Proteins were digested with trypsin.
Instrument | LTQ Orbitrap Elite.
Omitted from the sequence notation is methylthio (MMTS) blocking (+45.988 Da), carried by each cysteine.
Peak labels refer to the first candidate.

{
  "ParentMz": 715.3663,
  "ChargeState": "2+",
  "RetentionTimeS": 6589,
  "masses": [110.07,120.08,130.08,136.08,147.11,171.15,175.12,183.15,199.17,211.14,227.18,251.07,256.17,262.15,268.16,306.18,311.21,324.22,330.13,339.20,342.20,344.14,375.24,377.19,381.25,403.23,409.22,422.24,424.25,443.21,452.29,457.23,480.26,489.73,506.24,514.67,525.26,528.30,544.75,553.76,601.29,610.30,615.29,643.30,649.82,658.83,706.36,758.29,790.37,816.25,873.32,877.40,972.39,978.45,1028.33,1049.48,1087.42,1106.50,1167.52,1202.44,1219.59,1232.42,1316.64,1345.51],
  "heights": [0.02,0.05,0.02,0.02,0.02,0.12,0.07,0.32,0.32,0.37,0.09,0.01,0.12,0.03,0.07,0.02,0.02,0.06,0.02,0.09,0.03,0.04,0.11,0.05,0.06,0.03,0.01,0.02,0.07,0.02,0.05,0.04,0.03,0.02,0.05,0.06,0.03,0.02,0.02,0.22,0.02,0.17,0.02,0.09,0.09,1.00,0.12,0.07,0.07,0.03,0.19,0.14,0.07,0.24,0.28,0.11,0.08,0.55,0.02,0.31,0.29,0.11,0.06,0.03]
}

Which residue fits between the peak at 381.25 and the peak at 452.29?
It works out to 71.04, which fits alanine (A) (residue mass 71.04).

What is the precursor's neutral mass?
Taking the proton mass 1.00728 off the m/z and then multiplying by 2 gives 1428.718 Da.

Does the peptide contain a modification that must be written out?
No, none to report.

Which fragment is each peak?
110.07 imm(H); 120.08 imm(F); 175.12 y(1); 183.15 a(2); 211.14 b(2); 268.16 internal PIG; 324.22 b(3); 339.20 internal PIGA; 377.19 y(3); 381.25 b(4); 452.29 b(5); 489.73 y(8)(2+); 506.24 y(4); 544.75 y(10)-H2O(2+); 553.76 y(10)(2+); 601.29 y(11)-H2O(2+); 610.30 y(11)(2+); 643.30 y(5); 649.82 y(12)-H2O(2+); 658.83 y(12)(2+); 706.36 precursor-H2O(2+); 790.37 y(6); 877.40 y(7); 978.45 y(8); 1049.48 y(9); 1106.50 y(10); 1219.59 y(11); 1316.64 y(12)

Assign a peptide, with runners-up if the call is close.
1. LPIGATSFHEAMR - near certain